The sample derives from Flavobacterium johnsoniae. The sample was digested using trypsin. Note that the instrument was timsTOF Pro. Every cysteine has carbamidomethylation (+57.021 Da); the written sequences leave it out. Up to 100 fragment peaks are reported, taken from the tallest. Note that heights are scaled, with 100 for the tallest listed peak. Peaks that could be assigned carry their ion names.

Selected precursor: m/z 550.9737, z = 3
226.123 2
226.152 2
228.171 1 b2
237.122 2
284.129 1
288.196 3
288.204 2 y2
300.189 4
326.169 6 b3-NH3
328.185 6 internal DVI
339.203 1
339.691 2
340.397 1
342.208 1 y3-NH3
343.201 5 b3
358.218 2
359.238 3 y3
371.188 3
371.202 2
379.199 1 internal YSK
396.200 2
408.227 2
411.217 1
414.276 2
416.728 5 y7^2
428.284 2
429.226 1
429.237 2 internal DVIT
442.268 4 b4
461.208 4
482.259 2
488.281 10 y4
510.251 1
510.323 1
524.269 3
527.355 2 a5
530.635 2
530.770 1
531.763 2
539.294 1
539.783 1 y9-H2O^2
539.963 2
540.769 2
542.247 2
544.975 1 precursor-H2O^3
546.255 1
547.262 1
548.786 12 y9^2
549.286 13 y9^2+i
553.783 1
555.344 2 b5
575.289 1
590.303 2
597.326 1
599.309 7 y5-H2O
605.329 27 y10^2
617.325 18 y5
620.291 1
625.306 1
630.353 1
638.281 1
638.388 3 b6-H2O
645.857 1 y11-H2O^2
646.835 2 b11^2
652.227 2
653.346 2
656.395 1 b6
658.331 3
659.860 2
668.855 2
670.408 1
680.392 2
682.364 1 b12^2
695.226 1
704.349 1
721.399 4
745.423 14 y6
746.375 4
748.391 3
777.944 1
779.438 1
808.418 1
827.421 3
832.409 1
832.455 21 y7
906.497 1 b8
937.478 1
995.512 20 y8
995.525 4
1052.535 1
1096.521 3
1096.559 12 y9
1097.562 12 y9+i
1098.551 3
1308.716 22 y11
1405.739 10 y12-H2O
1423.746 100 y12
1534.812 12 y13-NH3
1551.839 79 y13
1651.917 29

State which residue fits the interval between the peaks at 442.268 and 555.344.
Here the gap is 113.076, a match for leucine or isoleucine (L/I) with its residue mass of 113.084.

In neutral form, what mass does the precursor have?
First m/z − 1.00728, then × 3: 1649.899 Da.

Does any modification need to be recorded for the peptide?
None.

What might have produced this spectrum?
VKDVITYSKEEALR
Estimated probability: 99%

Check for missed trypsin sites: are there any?
2, C-terminal to K2 and K9.